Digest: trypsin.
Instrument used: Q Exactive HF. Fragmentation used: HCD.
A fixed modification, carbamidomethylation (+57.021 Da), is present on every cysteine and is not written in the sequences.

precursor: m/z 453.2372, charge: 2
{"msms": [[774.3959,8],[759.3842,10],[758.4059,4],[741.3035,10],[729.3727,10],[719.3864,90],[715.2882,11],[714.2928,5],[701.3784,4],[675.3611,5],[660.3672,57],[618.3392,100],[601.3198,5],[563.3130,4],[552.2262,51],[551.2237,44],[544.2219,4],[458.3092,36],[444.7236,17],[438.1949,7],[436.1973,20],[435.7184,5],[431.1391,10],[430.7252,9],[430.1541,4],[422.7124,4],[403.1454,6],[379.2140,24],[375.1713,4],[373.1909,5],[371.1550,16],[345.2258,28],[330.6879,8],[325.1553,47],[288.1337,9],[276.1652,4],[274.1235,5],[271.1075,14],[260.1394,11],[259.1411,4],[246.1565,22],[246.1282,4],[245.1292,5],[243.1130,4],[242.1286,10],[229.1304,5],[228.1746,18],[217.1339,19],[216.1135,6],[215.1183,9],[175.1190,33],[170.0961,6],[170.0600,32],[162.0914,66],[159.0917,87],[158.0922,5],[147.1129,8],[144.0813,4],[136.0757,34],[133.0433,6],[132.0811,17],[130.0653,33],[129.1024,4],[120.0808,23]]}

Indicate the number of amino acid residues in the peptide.
Peptide length = 7 residues.

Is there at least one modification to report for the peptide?
None to report.

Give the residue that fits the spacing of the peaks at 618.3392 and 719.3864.
The residue mass of threonine (T) is 101.0477, which matches the gap of 101.0472.

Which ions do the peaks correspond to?
175.12 is y1 | 246.16 is y2 | 345.23 is y3 | 458.31 is y4 | 618.34 is y5 | 719.39 is y6 | 288.13 is b2 | 158.09 is y1-NH3 | 229.13 is y2-NH3 | 701.38 is y6-H2O | 430.15 is b3-H2O | 260.14 is a2 | 444.72 is precursor-NH3^2 | 373.19 is int. CLV | 375.17 is int. TCL | 133.04 is immonium C(cam) | 159.09 is immonium W

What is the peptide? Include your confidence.
WTCLVAR (confident, 99%)

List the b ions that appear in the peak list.
b2.

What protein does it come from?
Dipeptidyl peptidase 4 (DPP4, A0A3Q2I3I7), residues 353 to 359.